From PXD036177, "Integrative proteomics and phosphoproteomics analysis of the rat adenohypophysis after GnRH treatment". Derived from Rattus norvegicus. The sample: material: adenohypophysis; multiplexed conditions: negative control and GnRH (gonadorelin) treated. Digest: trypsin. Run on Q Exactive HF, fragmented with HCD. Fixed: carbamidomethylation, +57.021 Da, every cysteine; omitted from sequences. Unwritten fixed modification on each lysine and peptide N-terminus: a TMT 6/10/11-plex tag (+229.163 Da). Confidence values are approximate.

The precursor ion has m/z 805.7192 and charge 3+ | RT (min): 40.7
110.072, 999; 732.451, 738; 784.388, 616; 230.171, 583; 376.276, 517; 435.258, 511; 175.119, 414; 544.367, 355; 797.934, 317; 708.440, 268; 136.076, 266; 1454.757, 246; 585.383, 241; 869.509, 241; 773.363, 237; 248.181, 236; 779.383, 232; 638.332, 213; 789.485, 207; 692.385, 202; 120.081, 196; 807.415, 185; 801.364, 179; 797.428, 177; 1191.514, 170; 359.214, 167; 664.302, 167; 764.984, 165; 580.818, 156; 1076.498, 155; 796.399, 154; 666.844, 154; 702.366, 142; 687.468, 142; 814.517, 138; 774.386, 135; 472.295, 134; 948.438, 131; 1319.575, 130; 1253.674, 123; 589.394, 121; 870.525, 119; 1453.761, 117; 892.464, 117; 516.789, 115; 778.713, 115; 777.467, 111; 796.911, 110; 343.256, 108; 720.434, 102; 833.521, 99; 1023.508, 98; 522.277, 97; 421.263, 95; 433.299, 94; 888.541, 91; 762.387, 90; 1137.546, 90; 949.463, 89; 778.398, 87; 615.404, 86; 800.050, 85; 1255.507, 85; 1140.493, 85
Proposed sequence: IELFHYQDGAFHM(ox)QYDR
Match confidence: 0.99
Elemental formula: C107[13C]4H156N27[15N]O31S; Calculated monoisotopic mass: 2414.1317 Da; Error: +1.7 ppm; Intensity explained: 53%; Backbone bonds with an ion: 11 of 16; Neutral mass: 2414.136 Da; Order taken from the database: F11-D16
Matched peaks:
110.072 imm(H)
732.451 b4
784.388 precursor-CH4SO^3
230.171 cleaved tag
435.258 b5^2
175.119 y1
136.076 imm(Y)
585.383 b3
869.509 b5
638.332 b8^2
120.081 imm(F)
801.364 y6-CH4SO
1191.514 y10-CH4SO
664.302 y5-CH4SO
580.818 b7^2
1076.498 y9-CH4SO
666.844 b9^2
702.366 b10^2
472.295 b2
948.438 y7-CH4SO
1319.575 y11-CH4SO
516.789 b6^2
343.256 b1
800.050 precursor-NH3^3
1255.507 y10
1140.493 y9
Apparently also in the isolation window: EYQELMNVK [z=2] - y1 376.276, b2 522.277, y4 720.434, b4 779.383, b5 892.464, b6 1023.508, b7 1137.546, y8 1253.674